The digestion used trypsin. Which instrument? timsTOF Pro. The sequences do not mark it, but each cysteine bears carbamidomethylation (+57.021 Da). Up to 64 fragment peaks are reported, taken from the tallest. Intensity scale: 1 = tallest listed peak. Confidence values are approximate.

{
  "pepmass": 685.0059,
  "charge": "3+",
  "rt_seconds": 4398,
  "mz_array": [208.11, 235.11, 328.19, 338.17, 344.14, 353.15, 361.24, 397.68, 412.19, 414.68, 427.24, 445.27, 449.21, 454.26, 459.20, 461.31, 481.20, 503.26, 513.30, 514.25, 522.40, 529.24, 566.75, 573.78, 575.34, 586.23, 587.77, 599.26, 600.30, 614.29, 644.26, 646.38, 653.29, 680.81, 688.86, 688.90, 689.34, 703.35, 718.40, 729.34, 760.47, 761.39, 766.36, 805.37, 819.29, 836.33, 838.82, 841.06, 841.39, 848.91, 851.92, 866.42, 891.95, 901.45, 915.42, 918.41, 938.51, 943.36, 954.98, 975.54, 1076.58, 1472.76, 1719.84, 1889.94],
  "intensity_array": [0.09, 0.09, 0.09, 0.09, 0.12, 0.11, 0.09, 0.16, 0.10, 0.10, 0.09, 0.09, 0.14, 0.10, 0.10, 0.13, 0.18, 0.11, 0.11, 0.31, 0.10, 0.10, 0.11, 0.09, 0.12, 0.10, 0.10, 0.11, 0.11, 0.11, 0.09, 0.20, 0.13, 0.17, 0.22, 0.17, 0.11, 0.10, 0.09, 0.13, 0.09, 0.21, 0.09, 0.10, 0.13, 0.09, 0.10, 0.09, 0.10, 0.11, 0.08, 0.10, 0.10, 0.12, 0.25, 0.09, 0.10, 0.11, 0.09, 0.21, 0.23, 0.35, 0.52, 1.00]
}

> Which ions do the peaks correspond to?
361.24: y3 +LTK, 575.34: y5 +DV, 646.38: y6 +A, 975.54: y9 +TDI, 1076.58: y10 +T, 688.86: y12²⁺ +HY, 1719.84: y15 +DEV, 1889.94: y17 +AV, 235.11: b2 +YA, 449.21: b4 +VD, 851.92: y15-NH3²⁺, 901.45: y16-NH3²⁺, 328.19: int(DVL), 344.14: int(VDE), 481.20: int(DEVH)

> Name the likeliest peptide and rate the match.
YAVDEVHYTTDIADVLTK [0.99]

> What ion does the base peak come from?
At m/z 1889.94 the ion is y17, which denotes the last 17 residues (AVDEVHYTTDIADVLTK), charge 1+.

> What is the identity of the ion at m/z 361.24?
The signal at m/z 361.24 corresponds to y3, namely the last 3 residues (LTK), charge 1+.